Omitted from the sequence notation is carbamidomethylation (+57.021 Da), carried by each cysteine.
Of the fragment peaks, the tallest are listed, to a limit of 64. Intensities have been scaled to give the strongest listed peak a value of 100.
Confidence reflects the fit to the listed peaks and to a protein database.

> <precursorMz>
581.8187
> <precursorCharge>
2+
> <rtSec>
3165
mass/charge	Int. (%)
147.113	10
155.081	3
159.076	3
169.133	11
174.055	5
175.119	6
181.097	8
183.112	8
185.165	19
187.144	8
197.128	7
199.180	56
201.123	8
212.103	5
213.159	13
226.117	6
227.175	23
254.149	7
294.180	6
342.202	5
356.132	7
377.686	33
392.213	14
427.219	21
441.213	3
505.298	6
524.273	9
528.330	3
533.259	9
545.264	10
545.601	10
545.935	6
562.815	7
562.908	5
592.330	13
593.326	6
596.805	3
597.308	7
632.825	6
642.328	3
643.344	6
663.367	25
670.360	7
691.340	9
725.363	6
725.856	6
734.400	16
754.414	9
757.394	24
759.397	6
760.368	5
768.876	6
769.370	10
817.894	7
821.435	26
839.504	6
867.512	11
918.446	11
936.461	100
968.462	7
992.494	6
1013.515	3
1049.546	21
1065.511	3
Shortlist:
  ILDSAASLTGSK [confident]
Modifications: none; Monoisotopic mass: 1161.6241 Da; Error: -1.1 ppm; Matched intensity: 47%; Cleavages seen: 9 of 11; Taxon: Homo sapiens; Observed mass: 1161.623 Da; Residues whose order the peaks leave open: T9-S11
Explained peaks:
147.113  y1
159.076  int SA
183.112  int SL-H2O
199.180  a2
201.123  int SL
227.175  b2
342.202  b3
392.213  y4
505.298  y5
592.330  y6
663.367  y7
734.400  y8
821.435  y9
918.446  y10-H2O
936.461  y10
1049.546  y11

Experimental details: The sample was taken from Homo sapiens. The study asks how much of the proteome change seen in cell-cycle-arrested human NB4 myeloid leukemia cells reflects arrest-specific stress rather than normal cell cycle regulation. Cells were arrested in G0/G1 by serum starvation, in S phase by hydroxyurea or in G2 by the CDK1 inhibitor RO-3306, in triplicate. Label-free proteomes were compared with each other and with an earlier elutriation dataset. Sample details: strain: NB4; material: cells; medium: RPMI-1640; method: label-free nanoLC-MS/MS, Q Exactive, Top10 HCD. Ion dissociation was performed by HCD.